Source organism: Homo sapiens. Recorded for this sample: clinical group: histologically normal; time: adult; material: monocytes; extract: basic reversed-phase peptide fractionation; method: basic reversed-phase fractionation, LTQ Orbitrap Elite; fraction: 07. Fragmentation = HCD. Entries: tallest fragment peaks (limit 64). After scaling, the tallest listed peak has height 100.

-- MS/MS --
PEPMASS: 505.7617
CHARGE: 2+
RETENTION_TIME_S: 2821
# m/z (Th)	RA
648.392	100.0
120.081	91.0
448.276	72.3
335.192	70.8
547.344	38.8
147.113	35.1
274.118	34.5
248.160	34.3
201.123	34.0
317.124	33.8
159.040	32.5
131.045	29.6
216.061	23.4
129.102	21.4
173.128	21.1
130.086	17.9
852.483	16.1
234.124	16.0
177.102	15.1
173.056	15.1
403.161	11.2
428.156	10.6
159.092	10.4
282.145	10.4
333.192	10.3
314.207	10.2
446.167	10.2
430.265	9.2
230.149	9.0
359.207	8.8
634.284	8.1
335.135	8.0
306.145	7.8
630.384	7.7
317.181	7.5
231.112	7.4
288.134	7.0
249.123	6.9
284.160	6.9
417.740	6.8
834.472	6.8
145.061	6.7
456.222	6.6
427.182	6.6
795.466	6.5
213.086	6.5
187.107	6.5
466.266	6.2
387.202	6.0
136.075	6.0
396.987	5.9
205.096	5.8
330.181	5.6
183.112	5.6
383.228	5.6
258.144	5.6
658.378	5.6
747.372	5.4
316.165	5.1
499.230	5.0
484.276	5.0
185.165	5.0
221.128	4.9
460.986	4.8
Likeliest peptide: [Carbamyl]-DGFTVLSTK, high, 99%
Elemental formula: C44H71N11O16
Calculated monoisotopic mass: 1009.5080 Da
Mass error: +0.8 ppm
Matched intensity: 73%
Backbone bonds with an ion: 8 of 8
Measured neutral mass: 1009.509 Da
Residues whose order the peaks leave open: none
Peak labels:
120.08: Imm-F
129.10: y1-H2O
130.09: y1-NH3
131.05: a1
147.11: y1
159.04: b1
173.13: internal-TV-CO
177.10: internal-GF-CO
183.11: internal-TV-H2O
201.12: internal-TV
205.10: internal-GF
216.06: b2
221.13: internal-FT-CO
230.15: y2-H2O
231.11: internal-FT-H2O
248.16: y2
249.12: internal-FT
288.13: internal-GFT-H2O
306.15: internal-GFT
314.21: internal-TVL
317.18: y3-H2O
335.14: a3
335.19: y3
417.74: y8-H2O++
430.27: y4-H2O
446.17: b4-H2O
448.28: y4
547.34: y5
630.38: y6-H2O
648.39: y6
795.47: y7
834.47: y8-H2O
852.48: y8